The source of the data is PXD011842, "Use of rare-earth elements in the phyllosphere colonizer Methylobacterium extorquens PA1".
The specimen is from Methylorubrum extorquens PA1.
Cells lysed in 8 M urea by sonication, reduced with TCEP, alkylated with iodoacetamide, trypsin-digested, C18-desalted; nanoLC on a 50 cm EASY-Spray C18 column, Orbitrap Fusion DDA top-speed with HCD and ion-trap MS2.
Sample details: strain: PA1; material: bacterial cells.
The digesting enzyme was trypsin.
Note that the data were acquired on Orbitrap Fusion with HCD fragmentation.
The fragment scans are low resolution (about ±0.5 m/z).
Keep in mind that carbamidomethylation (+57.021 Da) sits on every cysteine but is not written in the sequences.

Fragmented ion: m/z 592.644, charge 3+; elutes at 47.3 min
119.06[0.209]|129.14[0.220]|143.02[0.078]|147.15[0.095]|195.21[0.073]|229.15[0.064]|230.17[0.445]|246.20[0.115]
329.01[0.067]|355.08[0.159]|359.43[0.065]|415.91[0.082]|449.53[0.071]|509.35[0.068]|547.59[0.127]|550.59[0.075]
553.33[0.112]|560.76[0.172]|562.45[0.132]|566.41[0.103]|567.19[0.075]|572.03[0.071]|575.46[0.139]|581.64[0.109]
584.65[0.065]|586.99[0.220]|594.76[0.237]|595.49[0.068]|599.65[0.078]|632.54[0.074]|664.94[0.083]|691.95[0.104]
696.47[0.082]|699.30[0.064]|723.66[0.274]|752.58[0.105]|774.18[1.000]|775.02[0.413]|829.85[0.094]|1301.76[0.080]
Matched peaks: 129.14 y1-H2O | 147.15 y1 | 229.15 y2-NH3 | 230.17 b2 | 246.20 y2 | 359.43 y3 | 586.99 precursor-H2O+++ | 632.54 y6 | 664.94 b12-H2O++ | 723.66 y13++ | 774.18 y14++
Possible sequences:
#1 TQTARPTCVEAMALVK (very likely)
Molecular formula: C74H130N22O24S2
Calculated monoisotopic mass: 1774.9070 Da
Intensity explained: 44%
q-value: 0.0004
Order taken from the database: T1-Q2, A4-E10, A11-A13